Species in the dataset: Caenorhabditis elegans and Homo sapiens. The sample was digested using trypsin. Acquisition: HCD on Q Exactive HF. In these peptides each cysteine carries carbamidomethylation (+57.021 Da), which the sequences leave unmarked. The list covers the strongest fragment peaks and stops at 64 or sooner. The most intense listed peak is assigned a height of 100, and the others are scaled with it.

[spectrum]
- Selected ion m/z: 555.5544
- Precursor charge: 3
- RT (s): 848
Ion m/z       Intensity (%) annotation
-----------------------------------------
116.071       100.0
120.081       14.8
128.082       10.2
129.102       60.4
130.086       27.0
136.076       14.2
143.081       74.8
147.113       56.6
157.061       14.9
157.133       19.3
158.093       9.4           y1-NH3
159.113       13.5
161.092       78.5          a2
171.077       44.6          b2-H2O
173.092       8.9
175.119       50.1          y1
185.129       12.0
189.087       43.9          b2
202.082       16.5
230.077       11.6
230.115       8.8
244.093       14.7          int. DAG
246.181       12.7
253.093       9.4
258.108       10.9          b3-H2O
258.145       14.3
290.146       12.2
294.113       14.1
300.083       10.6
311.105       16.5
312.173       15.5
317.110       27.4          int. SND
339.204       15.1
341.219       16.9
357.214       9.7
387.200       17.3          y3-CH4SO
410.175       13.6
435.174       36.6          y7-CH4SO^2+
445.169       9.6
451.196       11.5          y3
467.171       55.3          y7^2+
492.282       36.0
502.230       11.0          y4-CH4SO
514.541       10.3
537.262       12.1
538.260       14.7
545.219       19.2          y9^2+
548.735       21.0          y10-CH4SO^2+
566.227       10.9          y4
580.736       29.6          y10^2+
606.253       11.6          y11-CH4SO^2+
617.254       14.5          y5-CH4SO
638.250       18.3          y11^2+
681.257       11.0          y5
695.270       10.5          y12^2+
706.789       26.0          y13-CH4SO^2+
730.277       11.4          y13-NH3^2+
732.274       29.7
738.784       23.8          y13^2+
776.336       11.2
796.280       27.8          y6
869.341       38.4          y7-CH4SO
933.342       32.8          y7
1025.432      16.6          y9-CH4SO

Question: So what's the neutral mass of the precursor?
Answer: It comes to 1663.641 Da, via (m/z − 1.00728) × 3.

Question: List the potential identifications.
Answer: STSNDAGVHDDDM[+15.9949]ER 99%

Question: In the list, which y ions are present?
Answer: y1, y3, y4, y5, y6, y7, y9, y10, y11, y12 and y13.

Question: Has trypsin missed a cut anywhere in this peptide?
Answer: No, none.

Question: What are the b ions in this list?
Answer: b2.

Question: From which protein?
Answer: p-GlycoProtein related (pgp-6, Q22656, Caenorhabditis elegans), residues 652 to 666 (shared; other genes: 1).